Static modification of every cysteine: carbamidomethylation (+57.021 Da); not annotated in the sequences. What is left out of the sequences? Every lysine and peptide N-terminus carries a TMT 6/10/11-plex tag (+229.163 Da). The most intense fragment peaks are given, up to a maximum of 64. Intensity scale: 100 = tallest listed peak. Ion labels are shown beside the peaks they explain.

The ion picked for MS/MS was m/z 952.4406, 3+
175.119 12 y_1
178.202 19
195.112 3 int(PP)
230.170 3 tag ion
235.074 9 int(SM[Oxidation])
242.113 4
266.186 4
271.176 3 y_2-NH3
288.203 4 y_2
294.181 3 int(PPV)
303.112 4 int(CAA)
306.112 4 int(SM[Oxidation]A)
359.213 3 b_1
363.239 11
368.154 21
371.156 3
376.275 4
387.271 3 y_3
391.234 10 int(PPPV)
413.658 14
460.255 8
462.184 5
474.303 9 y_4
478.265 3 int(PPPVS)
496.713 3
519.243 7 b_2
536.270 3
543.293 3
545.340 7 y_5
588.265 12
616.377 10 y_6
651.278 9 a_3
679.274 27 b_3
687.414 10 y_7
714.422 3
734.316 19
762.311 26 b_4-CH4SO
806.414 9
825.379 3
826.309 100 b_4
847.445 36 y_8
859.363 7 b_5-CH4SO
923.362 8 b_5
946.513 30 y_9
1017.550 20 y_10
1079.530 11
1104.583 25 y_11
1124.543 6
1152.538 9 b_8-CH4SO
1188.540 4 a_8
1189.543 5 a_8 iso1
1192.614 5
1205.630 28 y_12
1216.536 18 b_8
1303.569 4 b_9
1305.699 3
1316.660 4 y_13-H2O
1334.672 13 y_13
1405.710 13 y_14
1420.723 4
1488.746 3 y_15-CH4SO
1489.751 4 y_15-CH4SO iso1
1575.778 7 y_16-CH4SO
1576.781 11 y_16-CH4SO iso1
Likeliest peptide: ECCM[Oxidation]PPPVSM[Oxidation]AETSAVCAAASVLR
Chance of being right: 99%
Calculated monoisotopic mass: 2854.2995 Da; Cleavages seen: 21 of 23; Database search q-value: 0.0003; Protein: 2-hydroxyacyl-CoA lyase 1 (Hacl1, Q9QXE0); Neutral mass: 2854.300 Da; Order taken from the database: P6-V8

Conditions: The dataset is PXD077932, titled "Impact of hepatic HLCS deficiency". Organism: Mus musculus. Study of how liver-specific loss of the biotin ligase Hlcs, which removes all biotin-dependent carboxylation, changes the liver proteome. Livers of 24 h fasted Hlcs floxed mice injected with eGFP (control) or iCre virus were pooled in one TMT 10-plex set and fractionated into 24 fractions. Recorded for this sample: run type: fraction series; material: liver; genotype: Hlcs floxed; time: 24 h fasted; tmt mix: eGFP-injected control and iCre-injected Hlcs liver knockout; fraction: 17. Cleavage enzyme: trypsin. For these measurements the instrument was Orbitrap Fusion Lumos and fragmentation was done by HCD.